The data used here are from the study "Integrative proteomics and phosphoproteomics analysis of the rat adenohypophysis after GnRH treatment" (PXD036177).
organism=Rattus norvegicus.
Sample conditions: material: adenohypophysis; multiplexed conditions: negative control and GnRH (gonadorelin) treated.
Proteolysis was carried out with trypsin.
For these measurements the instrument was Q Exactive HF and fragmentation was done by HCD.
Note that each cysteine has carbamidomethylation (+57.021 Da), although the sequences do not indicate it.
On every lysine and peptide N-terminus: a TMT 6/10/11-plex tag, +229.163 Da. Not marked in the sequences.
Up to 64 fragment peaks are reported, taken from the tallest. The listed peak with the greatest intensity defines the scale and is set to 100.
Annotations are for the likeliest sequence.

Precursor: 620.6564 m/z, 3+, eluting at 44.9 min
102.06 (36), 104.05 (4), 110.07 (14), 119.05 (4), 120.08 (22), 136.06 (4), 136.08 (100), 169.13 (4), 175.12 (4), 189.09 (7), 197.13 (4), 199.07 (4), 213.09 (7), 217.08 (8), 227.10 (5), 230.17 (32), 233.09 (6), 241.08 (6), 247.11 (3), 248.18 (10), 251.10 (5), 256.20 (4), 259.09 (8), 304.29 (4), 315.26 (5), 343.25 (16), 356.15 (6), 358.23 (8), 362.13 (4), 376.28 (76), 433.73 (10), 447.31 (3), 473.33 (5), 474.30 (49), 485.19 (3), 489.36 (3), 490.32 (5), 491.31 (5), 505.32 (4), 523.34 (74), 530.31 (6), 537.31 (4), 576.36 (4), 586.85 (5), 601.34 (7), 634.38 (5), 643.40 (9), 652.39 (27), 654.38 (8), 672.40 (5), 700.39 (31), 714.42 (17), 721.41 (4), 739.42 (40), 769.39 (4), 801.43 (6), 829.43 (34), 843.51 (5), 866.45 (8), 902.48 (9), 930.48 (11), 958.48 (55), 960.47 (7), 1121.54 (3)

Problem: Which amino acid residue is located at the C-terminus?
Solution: Lysine (K)

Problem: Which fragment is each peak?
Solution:
376.28	y1
523.34	y2
652.39	y3
739.42	y4
902.48	y5
343.25	b1
474.30	b2
700.39	b4
829.43	b5
958.48	b6
1121.54	b7
634.38	y3-H2O
721.41	y4-H2O
315.26	a1
672.40	a4
801.43	a5
930.48	precursor^2
189.09	int. SE-CO
199.07	int. SE-H2O
217.08	int. SE
227.10	int. PE
233.09	int. YS-H2O
241.08	int. EE-H2O
251.10	int. YS
259.09	int. EE
356.15	int. PEE
485.19	int. PEEE
102.06	imm. E
104.05	imm. M
120.08	imm. F
136.08	imm. Y
230.17	tag ion

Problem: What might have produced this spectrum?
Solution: IMPEEEYSEFK
Confidence in the match: 99%
Other possibilities: none

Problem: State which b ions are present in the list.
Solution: b1, b2, b4, b5, b6 and b7.